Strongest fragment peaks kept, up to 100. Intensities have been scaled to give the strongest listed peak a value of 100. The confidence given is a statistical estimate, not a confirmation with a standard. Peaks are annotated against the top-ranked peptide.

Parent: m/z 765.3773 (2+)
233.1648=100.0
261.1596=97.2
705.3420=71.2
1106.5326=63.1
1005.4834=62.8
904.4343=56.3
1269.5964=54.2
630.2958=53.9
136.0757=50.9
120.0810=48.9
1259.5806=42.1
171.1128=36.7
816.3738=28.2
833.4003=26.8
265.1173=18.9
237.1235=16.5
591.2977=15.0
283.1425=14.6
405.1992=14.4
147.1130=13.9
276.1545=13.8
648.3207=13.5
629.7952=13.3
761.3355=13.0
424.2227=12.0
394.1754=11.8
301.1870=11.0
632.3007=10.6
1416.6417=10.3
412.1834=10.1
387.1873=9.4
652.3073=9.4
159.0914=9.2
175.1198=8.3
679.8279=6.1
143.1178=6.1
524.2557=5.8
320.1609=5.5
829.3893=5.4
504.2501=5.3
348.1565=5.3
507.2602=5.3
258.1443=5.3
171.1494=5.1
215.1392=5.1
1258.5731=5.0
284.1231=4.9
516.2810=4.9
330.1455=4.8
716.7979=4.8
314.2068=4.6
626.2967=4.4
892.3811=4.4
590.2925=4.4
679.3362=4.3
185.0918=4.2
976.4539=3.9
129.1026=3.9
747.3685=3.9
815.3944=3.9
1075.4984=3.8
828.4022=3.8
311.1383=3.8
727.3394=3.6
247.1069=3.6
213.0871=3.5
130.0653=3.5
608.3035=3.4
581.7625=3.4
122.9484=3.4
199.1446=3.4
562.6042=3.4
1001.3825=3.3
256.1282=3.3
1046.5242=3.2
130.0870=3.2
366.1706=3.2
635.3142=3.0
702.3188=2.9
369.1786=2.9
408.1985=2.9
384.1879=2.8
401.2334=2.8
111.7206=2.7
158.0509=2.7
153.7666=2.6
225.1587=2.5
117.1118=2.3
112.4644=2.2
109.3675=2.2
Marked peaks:
233.16	a2
261.16	b2
705.34	y7
1106.53	y11
1005.48	y10
904.43	y9
1269.60	y12
136.08	imm Y
120.08	imm F
816.37	y8-17
833.40	y8
265.12	int YT
237.12	int YT-28
591.30	y5
283.14	int FY-28
405.20	y3
147.11	y1
276.15	y2
648.32	y6
424.22	b3
394.18	int FYT-18
412.18	int FYT
387.19	y3-18
507.26	b4-18
258.14	y2-18
626.30	y12-18^2
129.10	y1-18
815.39	y8-18
311.14	int FY
247.11	int YT-18
608.30	b5-18
130.09	y1-17
408.20	y8-18^2
Putative IDs:
1) LFYTTAQGGSVEEK [0.99]
Modified residues: none | Chemical formula: C68H104N16O24 | Calculated monoisotopic mass: 1528.7409 Da | Cleavages seen: 11 of 13 | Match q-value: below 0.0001 | Species: Paracoccus denitrificans | Residues the ladder does not order: L1-F2, S10-V11

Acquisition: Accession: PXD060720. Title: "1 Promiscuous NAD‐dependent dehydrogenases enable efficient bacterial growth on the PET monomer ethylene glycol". The sample comes from Paracoccus denitrificans SD1. Experimental condition: material: cells. The digest was prepared with trypsin. Instrument used: Orbitrap Exploris 480. Fragmentation used: HCD.